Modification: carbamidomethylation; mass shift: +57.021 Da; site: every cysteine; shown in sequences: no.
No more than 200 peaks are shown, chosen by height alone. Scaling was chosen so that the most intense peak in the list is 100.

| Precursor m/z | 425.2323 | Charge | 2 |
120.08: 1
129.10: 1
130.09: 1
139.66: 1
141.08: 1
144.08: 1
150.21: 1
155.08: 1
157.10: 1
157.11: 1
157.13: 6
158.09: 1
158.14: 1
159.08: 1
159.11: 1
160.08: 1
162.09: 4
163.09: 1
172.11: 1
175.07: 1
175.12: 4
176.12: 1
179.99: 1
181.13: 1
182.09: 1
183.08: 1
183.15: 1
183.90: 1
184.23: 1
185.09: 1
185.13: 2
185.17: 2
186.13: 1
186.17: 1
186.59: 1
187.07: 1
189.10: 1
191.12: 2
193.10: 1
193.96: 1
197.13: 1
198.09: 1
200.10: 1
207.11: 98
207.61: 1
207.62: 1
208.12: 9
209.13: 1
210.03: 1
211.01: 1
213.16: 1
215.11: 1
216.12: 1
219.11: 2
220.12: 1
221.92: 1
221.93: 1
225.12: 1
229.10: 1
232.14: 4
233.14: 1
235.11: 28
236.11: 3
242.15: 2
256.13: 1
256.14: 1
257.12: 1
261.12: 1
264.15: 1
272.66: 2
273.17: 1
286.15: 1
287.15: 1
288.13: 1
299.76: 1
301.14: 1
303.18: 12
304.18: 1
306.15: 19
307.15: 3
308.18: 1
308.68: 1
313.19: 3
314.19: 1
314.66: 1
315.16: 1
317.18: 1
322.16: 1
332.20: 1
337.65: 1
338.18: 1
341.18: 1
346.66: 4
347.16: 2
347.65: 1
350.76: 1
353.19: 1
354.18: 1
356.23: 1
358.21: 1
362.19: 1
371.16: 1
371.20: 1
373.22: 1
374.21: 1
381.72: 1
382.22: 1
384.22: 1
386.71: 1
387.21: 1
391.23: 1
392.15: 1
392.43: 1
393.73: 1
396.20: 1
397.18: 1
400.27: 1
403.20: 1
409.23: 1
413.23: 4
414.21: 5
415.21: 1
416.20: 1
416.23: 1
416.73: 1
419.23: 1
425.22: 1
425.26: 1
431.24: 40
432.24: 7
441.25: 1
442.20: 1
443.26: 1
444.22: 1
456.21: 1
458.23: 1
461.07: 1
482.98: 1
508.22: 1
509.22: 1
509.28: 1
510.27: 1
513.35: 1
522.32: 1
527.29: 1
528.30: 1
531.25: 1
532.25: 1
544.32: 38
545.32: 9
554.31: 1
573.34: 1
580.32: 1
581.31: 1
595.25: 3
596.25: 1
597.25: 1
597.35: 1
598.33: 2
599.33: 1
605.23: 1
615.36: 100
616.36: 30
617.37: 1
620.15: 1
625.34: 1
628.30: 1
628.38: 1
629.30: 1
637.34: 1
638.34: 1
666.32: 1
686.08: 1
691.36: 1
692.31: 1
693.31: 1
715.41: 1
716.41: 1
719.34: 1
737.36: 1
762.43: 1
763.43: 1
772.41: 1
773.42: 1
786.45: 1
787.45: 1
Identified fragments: 175.12: y1 +R, 232.14: y2 +G, 303.18: y3 +A, 431.24: y4 +Q, 216.12: y4++, 544.32: y5 +I, 272.66: y5++, 615.36: y6 +A, 308.18: y6++, 762.43: y7 +F, 381.72: y7++, 235.11: b2 +SF, 306.15: b3 +A, 419.23: b4 +I, 157.11: y1-H2O, 158.09: y1-NH3, 215.11: y2-NH3, 286.15: y3-NH3, 413.23: y4-H2O, 414.21: y4-NH3, 207.61: y4-NH3++, 527.29: y5-NH3, 264.15: y5-NH3++, 598.33: y6-NH3, 288.13: b3-H2O, 207.11: a2, 391.23: a4, 416.23: p-H2O++, 157.13: int AI-CO, 172.11: int QA-CO, 185.13: int AI, 191.12: int FA-CO, 200.10: int QA, 219.11: int FA, 242.15: int IQ, 257.12: int QAG, 313.19: int AIQ, 332.20: int FAI, 384.22: int AIQA, 120.08: immonium F, 158.14: int AI-CO M+1, 176.12: y1 M+1, 186.13: int AI M+1, 208.12: a2 M+1, 220.12: int FA M+1, 233.14: y2 M+1, 236.11: b2 M+1, 273.17: y5++ M+1, 287.15: y3-NH3 M+1, 304.18: y3 M+1, 307.15: b3 M+1, 308.68: y6++ M+1, 314.19: int AIQ M+1, 382.22: y7++ M+1, 415.21: y4-NH3 M+1, 416.73: p-H2O++ M+1, 432.24: y4 M+1, 528.30: y5-NH3 M+1, 545.32: y5 M+1, 599.33: y6-NH3 M+1, 616.36: y6 M+1, 617.37: y6 M+2, 763.43: y7 M+1
Shortlist: {"SFAIQAGR": 0.99}
Chemical formula: C37H60N12O11
Theoretical neutral mass: 848.4505 Da
Precursor error: -0.5 ppm
Share of listed intensity explained: 89%
From protein: Ribonuclease Y (rny, Q3ZW82)
Protein positions: 468-475
Species: Dehalococcoides mccartyi
Measured neutral mass: 848.450 Da

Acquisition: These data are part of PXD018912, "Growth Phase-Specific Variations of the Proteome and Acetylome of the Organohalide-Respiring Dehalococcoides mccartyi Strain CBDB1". Taxonomy: Dehalococcoides mccartyi CBDB1. Sample details: strain: CBDB1; material: cells; medium: carbonate-buffered synthetic medium with acetate, hydrogen and 1,2,3-trichlorobenzene. Cleaved with trypsin.